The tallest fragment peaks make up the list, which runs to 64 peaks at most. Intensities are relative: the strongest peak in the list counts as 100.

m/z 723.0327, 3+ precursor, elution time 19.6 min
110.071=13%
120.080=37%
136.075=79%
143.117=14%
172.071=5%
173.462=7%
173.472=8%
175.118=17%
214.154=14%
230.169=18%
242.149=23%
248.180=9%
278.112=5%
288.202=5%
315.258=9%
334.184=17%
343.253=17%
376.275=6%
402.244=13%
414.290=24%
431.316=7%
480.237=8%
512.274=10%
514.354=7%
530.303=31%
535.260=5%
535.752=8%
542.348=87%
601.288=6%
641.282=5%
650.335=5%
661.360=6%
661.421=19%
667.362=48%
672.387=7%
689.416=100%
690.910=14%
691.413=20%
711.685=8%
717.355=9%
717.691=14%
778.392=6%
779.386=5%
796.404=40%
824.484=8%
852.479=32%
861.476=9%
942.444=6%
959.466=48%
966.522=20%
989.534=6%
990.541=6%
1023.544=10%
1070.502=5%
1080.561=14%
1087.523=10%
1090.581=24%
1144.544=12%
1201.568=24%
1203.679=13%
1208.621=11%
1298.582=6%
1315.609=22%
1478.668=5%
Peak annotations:
y(1) +R: 175.12
y(2) +L: 288.20
y(3) +N: 402.24
y(4) +Q: 530.30
y(5) +H: 667.36
y(5)++: 334.18
y(6) +E: 796.40
y(7) +Y: 959.47
y(7)++: 480.24
y(8) +Q: 1087.52
y(9) +G: 1144.54
y(10) +G: 1201.57
y(10)++: 601.29
y(11) +N: 1315.61
y(12) +Y: 1478.67
b(1) +(+229.16)-I: 343.25
b(2) +A: 414.29
b(3) +Q: 542.35
b(4) +F: 689.42
b(5) +Y: 852.48
b(6) +N: 966.52
b(7) +G: 1023.54
b(8) +G: 1080.56
b(9) +Q: 1208.62
y(5)-NH3: 650.34
y(6)-H2O: 778.39
y(7)-NH3: 942.44
y(8)-NH3: 1070.50
y(8)-H2O++: 535.26
y(8)-NH3++: 535.75
y(11)-NH3: 1298.58
b(4)-NH3: 672.39
a(1): 315.26
a(3): 514.35
a(4): 661.42
a(5): 824.48
p-NH3+++: 717.36
internal NG: 172.07
internal YN: 278.11
imm(H): 110.07
imm(F): 120.08
imm(Y): 136.08
tag ion: 230.17
p-NH3+++ iso1: 717.69
Hits: {"(+229.16)-IAQFYNGGQYEHQNLR": "99%"}
Modifications: a TMT 6/10/11-plex tag on the N-terminus; Calculated mass: 2166.0809 Da; Matched intensity: 81%; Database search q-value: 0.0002; Source protein: Alpha-mannosidase (CTHT_0067100, G0SGP6); Position in protein: 36-51; Neutral mass: 2166.076 Da; Residues whose order the peaks leave open: none

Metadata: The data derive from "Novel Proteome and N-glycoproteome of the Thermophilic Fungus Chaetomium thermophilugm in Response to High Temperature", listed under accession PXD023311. Sample species: Thermochaetoides thermophila. The sample: strain: CGMCC 3.17990; material: mycelium; medium: CCM medium; time: 3 days growth; temperature: 30, 50 and 55 °C mixed in one TMT set; fraction: 14. The digesting enzyme was trypsin. Mass spectrometer: Q Exactive Plus. Fragmentation method: HCD.